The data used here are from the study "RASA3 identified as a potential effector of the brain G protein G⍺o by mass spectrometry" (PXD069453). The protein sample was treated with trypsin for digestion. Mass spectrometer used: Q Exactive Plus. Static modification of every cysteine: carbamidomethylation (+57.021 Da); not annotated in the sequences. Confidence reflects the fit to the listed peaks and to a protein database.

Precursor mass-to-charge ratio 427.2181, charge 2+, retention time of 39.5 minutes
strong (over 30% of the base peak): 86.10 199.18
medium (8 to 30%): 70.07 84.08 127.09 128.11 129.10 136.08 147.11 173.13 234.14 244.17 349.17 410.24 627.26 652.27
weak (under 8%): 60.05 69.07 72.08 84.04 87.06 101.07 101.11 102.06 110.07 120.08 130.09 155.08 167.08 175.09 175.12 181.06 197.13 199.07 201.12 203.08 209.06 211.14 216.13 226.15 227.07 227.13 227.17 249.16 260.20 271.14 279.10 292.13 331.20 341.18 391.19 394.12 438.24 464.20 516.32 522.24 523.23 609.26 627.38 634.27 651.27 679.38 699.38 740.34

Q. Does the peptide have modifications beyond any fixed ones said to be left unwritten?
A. No modification to report.

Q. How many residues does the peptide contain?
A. The peptide is 7 residues long.

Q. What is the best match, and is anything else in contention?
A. IIYDDSK
Reliability: 0.99
Other candidates: none

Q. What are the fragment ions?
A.
ion	m/z
y1	147.11
y2	234.14
y3	349.17
y4	464.20
y5	627.26
y6	740.34
b2	227.17
y1-H2O	129.10
y1-NH3	130.09
y2-H2O	216.13
y5-H2O	609.26
a2	199.18
YD internal	279.10
YDD internal	394.12
Imm-S	60.05
Imm-K-NH3	84.08
Imm-L/I	86.10
Imm-K	101.11
Imm-Y	136.08

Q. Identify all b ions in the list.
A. b2.

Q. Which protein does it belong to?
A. Guanylate cyclase soluble subunit beta-1 (Gucy1b1, O54865), residues 41 to 47.

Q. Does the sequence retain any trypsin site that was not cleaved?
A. The peptide contains none.